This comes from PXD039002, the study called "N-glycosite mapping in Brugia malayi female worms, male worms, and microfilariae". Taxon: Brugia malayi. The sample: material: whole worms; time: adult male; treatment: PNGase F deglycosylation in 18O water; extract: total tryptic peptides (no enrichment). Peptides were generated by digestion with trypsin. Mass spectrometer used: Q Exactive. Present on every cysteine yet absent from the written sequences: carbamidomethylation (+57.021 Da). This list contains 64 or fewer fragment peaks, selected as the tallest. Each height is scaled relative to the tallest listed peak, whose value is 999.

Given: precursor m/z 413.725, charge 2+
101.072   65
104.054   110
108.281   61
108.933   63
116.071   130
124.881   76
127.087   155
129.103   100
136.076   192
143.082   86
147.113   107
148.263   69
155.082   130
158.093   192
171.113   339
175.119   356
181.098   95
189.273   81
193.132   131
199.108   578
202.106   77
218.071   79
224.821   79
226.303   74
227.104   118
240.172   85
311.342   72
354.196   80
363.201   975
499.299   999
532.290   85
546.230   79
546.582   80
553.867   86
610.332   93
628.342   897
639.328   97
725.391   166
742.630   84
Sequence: TPEGGPIR (secure)
Calculated monoisotopic mass: 825.4345 Da
Explained intensity: 70%
Cleavages seen: 4 of 7
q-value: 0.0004
Neutral mass: 825.435 Da
Residues the ladder does not order: G4-I7
Assigned peaks: 175.12 -> y1 | 499.30 -> y5 | 628.34 -> y6 | 725.39 -> y7 | 363.20 -> y7(2+) | 199.11 -> b2 | 158.09 -> y1-NH3 | 610.33 -> y6-H2O | 354.20 -> y7-H2O(2+) | 181.10 -> b2-H2O | 171.11 -> a2 | 127.09 -> int(GP-CO) | 155.08 -> int(GP) | 227.10 -> int(PE)